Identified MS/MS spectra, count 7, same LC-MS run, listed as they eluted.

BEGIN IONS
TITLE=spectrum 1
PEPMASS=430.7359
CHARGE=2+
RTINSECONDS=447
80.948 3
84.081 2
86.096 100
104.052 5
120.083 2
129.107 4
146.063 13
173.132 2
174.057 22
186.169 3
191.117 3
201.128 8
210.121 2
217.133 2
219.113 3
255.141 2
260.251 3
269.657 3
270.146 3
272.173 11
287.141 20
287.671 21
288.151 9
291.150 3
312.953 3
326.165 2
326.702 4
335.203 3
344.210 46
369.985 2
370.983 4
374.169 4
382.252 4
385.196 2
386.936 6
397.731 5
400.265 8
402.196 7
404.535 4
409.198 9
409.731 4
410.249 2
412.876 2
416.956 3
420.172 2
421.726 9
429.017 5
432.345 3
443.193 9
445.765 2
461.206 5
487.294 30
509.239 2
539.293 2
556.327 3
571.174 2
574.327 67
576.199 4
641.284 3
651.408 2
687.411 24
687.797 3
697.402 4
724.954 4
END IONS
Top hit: [+42.0106]-MISSKPR
Estimated confidence: confident
Calculated mass: 859.4586 Da
Peaks accounted for: 86.10: imm L/I, 574.33: y5, 344.21: y6++, 487.29: y4, 687.41: y6, 174.06: b1, 287.67: y5++, 287.14: b2, 146.06: a1, 272.17: y2, 421.73: prec-H2O++, 443.19: b4-H2O, 400.27: y3, 461.21: b4, 104.05: imm M, 374.17: b3, 382.25: y3-H2O, 335.20: y6-H2O++, 255.14: y2-NH3, 84.08: imm K-NH3

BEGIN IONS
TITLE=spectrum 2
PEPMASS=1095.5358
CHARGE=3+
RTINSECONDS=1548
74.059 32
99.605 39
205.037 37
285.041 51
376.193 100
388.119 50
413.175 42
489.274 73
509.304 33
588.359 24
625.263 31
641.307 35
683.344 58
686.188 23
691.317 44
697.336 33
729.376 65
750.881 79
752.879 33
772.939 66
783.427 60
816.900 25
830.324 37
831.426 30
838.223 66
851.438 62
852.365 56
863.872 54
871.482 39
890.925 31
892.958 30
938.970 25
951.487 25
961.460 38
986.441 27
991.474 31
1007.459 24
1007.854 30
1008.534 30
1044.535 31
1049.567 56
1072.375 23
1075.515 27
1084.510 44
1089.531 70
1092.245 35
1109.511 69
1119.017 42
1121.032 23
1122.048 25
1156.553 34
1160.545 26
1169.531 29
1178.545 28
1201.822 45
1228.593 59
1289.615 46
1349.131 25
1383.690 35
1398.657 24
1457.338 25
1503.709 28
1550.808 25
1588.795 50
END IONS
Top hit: LNEHFPLVVWQTGSGTQTNMNVNEVISNR
Estimated confidence: fairly confident
Calculated mass: 3283.6044 Da
Peaks accounted for: 376.19: y3, 489.27: y4, 1089.53: prec-H2O+++, 1109.51: y20-H2O++, 851.44: b7, 1049.57: b9, 1289.62: y11, 961.46: y18++, 641.31: b5, 752.88: b13-NH3++, 74.06: imm T, 1044.54: y9, 831.43: y7, 1169.53: b21-NH3++, 1349.13: b24++, 938.97: b17-H2O++, 1398.66: b25++, 1121.03: b20++

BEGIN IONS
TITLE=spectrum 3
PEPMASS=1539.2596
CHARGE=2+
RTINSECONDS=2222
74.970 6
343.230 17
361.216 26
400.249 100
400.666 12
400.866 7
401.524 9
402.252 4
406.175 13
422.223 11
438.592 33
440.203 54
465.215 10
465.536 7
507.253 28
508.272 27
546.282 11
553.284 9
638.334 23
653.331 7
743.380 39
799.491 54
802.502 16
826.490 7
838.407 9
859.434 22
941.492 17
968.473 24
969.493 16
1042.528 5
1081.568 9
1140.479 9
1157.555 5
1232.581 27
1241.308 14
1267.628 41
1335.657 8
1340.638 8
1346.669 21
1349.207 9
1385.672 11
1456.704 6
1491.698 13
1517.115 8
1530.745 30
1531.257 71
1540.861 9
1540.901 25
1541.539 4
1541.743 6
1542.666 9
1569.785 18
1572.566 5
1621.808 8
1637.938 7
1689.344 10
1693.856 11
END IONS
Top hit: IPFSTFQFLYTYIAEVDGEISASHVSR
Estimated confidence: fairly confident
Calculated mass: 3076.5182 Da
Peaks accounted for: 1531.26: prec-NH3++ isotope, 743.38: y7, 1530.75: prec-NH3++, 361.22: y3, 968.47: b8, 638.33: y6-H2O, 1569.79: y15, 1491.70: b12-NH3, 1385.67: y13, 546.28: b5, 1081.57: b9, 1621.81: b13, 1456.70: y14, 1042.53: y10, 1157.56: y11

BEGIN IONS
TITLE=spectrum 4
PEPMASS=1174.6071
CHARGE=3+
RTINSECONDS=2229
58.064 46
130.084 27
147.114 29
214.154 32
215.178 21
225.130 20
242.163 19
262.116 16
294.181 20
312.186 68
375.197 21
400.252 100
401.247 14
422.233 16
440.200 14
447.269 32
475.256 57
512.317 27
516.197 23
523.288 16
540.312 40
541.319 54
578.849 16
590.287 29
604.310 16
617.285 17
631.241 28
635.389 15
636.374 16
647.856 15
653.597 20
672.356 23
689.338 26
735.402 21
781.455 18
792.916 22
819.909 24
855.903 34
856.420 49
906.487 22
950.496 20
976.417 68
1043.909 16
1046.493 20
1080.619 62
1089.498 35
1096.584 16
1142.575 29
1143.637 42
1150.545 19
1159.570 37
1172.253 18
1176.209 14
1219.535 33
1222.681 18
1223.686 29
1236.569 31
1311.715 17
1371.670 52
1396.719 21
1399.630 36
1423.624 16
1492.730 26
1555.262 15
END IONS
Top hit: QLQAVLQWIAASQFNIPTLYFLGDDDGQLEK
Estimated confidence: fairly confident
Calculated mass: 3520.7878 Da
Peaks accounted for: 976.42: y9, 1080.62: b9, 475.26: PTLY internal, 540.31: b5, 1399.63: y12, 1089.50: y10, 855.90: y15++, 1219.54: y11-NH3, 214.15: a2, 1236.57: y11, 147.11: y1, 512.32: a5, 130.08: y1-NH3, 689.34: y6, 735.40: PTLYFL internal, 950.50: b8-NH3, 1150.55: y20++, 1222.68: b11, 781.46: b7, 523.29: b5-NH3, 636.37: b6-NH3, 635.39: b6-H2O

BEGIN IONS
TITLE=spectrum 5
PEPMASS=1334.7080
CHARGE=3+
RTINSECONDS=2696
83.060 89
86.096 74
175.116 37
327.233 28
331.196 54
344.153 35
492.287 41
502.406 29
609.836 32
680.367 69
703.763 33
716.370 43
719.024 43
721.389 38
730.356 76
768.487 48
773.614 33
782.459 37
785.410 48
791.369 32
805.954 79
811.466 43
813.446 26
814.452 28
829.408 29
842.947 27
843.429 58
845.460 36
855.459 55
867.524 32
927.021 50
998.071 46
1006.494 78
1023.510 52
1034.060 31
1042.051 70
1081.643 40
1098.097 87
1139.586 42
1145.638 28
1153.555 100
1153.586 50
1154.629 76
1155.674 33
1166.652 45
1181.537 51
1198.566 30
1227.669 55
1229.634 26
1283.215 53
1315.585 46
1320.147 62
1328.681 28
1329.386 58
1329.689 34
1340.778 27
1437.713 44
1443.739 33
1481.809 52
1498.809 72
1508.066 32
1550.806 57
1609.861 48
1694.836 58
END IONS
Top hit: APNYRQPIIISIMLQLSQQLSGINAVFYYSTGIFR
Estimated confidence: fairly confident
Calculated mass: 4001.1237 Da
Peaks accounted for: 1153.56: y9, 1098.10: b19++, 805.95: b14++, 1006.49: y8, 730.36: b6, 1154.63: b20++, 86.10: imm L/I, 1498.81: b27++, 680.37: y6, 843.43: y7, 1694.84: y15, 1550.81: y13, 1283.22: b23++, 1023.51: y18-H2O++, 1166.65: b10, 1437.71: y12, 492.29: y4, 175.12: y1, 344.15: SQQ internal, 1034.06: b18++, 1145.64: b20-H2O++, 1328.68: prec-H2O+++

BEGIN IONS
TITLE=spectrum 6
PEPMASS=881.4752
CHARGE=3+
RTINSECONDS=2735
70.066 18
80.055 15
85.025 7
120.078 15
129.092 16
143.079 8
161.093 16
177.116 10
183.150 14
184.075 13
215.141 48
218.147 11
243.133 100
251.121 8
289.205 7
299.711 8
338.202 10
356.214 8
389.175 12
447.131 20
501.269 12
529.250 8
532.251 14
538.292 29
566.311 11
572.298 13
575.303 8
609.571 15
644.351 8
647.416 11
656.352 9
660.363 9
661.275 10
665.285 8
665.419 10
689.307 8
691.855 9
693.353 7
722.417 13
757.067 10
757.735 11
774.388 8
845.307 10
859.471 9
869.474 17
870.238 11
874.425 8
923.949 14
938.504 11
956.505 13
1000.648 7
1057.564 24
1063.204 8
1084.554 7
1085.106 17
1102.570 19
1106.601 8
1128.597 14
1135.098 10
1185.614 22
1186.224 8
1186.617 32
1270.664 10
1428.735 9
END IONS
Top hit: ELIPLVAFMTVAATGATSFALYSLR
Estimated confidence: fairly confident
Calculated mass: 2641.4189 Da
Peaks accounted for: 243.13: b2, 215.14: a2, 1186.62: y11 isotope, 538.29: y4, 1057.56: y9, 1185.61: y11, 70.07: imm P, 869.47: y7, 120.08: imm F, 1128.60: y10, 722.42: y6, 956.51: y8, 647.42: b6-H2O, 938.50: y8-H2O, 338.20: b3-H2O, 1135.10: y22-H2O++, 665.42: b6, 1428.74: y14, 356.21: b3, 143.08: AA internal

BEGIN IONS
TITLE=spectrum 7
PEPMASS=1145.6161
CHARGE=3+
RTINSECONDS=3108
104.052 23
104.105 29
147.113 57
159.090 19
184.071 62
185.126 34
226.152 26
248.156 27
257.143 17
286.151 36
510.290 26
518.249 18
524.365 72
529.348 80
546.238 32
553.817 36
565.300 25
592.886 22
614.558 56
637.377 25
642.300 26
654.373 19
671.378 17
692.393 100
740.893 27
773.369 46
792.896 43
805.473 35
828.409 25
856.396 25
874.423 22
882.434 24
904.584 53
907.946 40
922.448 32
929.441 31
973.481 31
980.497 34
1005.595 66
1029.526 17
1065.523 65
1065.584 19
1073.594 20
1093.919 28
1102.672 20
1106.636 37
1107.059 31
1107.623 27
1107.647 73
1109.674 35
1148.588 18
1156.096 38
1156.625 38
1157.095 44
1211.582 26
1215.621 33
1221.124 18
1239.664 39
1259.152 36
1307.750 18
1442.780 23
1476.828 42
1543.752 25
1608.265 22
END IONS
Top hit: VTSEELNSIIQNIMTWVVATVTSILYPAITK
Estimated confidence: fairly confident
Calculated mass: 3433.8418 Da
Peaks accounted for: 692.39: y6, 1005.60: y9, 147.11: y1, 773.37: b7, 1106.64: y10, 553.82: y10++, 805.47: y7, 546.24: b5, 973.48: b9, 248.16: y2, 104.05: imm M, 159.09: imm W

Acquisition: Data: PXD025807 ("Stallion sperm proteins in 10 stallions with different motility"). Derived from Equus caballus. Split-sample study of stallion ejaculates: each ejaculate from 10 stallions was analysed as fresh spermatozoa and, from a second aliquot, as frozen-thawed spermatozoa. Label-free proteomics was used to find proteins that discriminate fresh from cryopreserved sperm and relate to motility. Proteolysis: trypsin. Tandem mass spectra were obtained by CID.